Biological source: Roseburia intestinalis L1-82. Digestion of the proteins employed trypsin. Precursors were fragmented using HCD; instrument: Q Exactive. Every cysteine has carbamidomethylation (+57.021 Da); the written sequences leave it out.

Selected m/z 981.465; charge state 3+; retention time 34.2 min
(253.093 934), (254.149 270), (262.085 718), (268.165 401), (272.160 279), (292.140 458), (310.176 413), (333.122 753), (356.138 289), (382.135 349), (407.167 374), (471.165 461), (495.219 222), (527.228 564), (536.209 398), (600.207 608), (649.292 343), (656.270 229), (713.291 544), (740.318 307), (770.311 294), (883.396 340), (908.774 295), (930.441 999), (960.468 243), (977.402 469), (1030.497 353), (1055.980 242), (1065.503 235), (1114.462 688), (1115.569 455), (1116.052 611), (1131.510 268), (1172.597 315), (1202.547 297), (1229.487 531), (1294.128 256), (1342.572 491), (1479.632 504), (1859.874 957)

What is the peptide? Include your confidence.
AM[Oxidation]HDELGITVPVALHLDHGTYEGCYK (prob. 0.99)

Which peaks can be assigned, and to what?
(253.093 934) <internal HD>, (254.149 270) <internal GIT-H2O>, (262.085 718) <none>, (268.165 401) <internal PVA>, (272.160 279) <internal GIT>, (292.140 458) <b3-CH4SO+>, (310.176 413) <y2+>, (333.122 753) <none>, (356.138 289) <b3+>, (382.135 349) <internal HDE>, (407.167 374) <b4-CH4SO+>, (471.165 461) <b4+>, (495.219 222) <internal HDEL>, (527.228 564) <y4+>, (536.209 398) <b5-CH4SO+>, (600.207 608) <b5+>, (649.292 343) <b6-CH4SO+>, (656.270 229) <y5+>, (713.291 544) <b6+>, (740.318 307) <y12++>, (770.311 294) <b7+>, (883.396 340) <b8+>, (908.774 295) <y24+++>, (930.441 999) <y16++>, (960.468 243) <none>, (977.402 469) <y8+>, (1030.497 353) <y18++>, (1055.980 242) <none>, (1065.503 235) <b10-H2O+>, (1114.462 688) <y9+>, (1115.569 455) <none>, (1116.052 611) <none>, (1131.510 268) <none>, (1172.597 315) <none>, (1202.547 297) <none>, (1229.487 531) <y10+>, (1294.128 256) <y23++>, (1342.572 491) <y11+>, (1479.632 504) <y12+>, (1859.874 957) <y16+>